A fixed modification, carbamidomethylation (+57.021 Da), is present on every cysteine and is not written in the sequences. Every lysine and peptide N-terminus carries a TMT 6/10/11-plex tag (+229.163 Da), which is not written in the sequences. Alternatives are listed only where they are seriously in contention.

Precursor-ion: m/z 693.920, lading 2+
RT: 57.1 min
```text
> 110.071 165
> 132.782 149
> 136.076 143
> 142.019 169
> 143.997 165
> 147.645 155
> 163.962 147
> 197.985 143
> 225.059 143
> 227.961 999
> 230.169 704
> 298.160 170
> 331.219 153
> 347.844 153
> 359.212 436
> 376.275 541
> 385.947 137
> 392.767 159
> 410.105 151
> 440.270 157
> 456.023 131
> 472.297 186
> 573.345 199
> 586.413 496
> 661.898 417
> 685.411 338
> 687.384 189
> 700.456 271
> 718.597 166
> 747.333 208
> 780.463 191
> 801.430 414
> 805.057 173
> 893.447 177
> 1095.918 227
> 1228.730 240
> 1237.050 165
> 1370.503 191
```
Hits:
* Q[Deamidated]LTNNPLK (99%)
Modifications: deamidation on Q1; Backbone bonds with an ion: 6 of 7; From protein: Myosin-VIIa (ck, Q9V3Z6); Protein positions: 1170-1177; Protein's organism: Drosophila melanogaster; Measured neutral mass: 1385.825 Da; Order not shown by the fragments: P6-L7
What each peak is: 230.169 = tag ion, 376.275 = y1, 586.413 = y3, 359.212 = b1, 801.430 = b5, 685.411 = parent-NH3^2, 700.456 = y4, 573.345 = b3, 687.384 = b4, 472.297 = b2, 331.219 = a1

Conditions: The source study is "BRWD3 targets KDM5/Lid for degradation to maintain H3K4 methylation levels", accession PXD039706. Sample: Drosophila melanogaster. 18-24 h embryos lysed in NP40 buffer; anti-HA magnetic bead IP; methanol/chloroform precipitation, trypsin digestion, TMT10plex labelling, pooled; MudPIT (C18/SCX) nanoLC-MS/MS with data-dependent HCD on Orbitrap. Experimental condition: material: embryos; time: 18-24 h after egg laying; extract: anti-HA immunoprecipitation; mixed conditions: BRWD3-HA IP and Oregon-R control IP, 3 replicates each. The enzyme used for digestion was trypsin. Setup: Orbitrap Fusion, HCD.